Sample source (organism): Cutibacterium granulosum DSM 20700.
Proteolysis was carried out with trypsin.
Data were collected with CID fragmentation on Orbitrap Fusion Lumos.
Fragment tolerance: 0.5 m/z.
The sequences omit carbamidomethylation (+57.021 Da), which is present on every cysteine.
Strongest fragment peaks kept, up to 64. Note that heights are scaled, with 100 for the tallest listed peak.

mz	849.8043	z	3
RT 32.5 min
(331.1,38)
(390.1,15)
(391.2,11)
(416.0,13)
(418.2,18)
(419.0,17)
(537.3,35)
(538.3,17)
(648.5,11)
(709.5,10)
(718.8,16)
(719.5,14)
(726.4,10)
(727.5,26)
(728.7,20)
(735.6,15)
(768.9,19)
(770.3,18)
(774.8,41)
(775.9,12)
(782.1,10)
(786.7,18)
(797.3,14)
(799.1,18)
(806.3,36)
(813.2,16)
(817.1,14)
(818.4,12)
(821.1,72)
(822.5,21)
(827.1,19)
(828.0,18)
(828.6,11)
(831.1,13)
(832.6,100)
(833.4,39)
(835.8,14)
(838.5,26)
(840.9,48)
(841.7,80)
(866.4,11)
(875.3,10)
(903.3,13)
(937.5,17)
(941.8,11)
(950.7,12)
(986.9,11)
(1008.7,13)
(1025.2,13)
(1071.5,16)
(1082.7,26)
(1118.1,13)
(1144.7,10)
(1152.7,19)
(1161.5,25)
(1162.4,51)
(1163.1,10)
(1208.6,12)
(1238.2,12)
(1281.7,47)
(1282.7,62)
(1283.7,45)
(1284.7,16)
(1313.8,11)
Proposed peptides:
1) ILSADDEKIVVQVEAANSKPHKR	0.90
Modifications: none; Mass error: +3.7 ppm; Explained intensity: 31%; Protein match: Ribosome maturation factor RimP (rimP, U1GB16); Measured neutral mass: 2546.391 Da; Stretches of unproven order: S3-K8, V10-E14, N17-S18, P20-R23
Explained peaks: y4 537.3 | y7 866.4 | y8 937.5 | y9 1008.7 | y14 2+ 782.1 | y15 2+ 838.5 | y21 2+ 1161.5 | y21 3+ 774.8 | b14 2+ 770.3 | b15 2+ 806.3 | b16 2+ 841.7 | b18 2+ 941.8 | b7-H2O 726.4 | b16-H2O 2+ 832.6 | y4 isotope 538.3